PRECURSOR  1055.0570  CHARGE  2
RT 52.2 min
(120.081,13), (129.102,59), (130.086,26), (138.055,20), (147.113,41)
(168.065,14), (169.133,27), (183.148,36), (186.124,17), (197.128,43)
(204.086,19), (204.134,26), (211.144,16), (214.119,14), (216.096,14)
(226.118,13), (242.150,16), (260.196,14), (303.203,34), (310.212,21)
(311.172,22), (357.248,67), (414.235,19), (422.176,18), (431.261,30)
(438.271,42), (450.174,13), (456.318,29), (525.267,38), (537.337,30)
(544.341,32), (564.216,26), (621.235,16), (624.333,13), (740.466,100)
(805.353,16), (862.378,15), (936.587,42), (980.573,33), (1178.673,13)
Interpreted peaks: 147.113 = y1, 204.134 = y2, 303.203 = y3, 431.261 = y4, 544.341 = y5, 740.466 = y7, 936.587 = y9, 216.096 = b3, 129.102 = y1-18, 130.086 = y1-17, 186.124 = y2-18, 414.235 = y4-17, 310.212 = internal-PVI, 438.271 = internal-PVIQ, 537.337 = internal-PVIQV
Matches:
#1 ASGSQWSNINQPVPVIQVGK, 90%
Modified residues: none
Formula: C93H149N27O29
Monoisotopic mass: 2108.1015 Da
Error: -1.0 ppm
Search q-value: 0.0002
Precursor neutral mass: 2108.099 Da
Specificity: one end was not made by the enzyme

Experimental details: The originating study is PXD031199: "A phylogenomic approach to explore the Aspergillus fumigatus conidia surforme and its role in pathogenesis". Experimental condition: material: conidial surface peptides (trypsin shaving); medium: potato dextrose agar. The enzyme used for digestion was trypsin. Spectra from Q Exactive HF.